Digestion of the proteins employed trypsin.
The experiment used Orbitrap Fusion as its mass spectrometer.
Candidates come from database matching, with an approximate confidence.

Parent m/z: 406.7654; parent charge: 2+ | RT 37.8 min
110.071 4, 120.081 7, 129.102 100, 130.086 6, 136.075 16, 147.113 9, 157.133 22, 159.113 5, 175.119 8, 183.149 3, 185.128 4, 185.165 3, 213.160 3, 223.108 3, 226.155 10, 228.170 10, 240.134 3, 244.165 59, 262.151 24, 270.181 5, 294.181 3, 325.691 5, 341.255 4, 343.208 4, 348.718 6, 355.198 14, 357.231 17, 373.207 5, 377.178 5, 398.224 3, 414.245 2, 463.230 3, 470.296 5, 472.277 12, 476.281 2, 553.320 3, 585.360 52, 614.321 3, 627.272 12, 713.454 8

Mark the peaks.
[(147.11, "y1 +K"), (244.17, "y2 +P"), (373.21, "y3 +E"), (472.28, "y4 +V"), (585.36, "y5 +L"), (713.45, "y6 +K"), (357.23, "y6++"), (228.17, "b2 +VK"), (341.26, "b3 +L"), (129.10, "y1-H2O"), (130.09, "y1-NH3"), (226.16, "y2-H2O"), (355.20, "y3-H2O"), (348.72, "y6-NH3++"), (185.17, "internal LV-CO"), (213.16, "internal LV"), (470.30, "internal KLVE")]

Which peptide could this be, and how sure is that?
VKLVEPK (confidence 99%)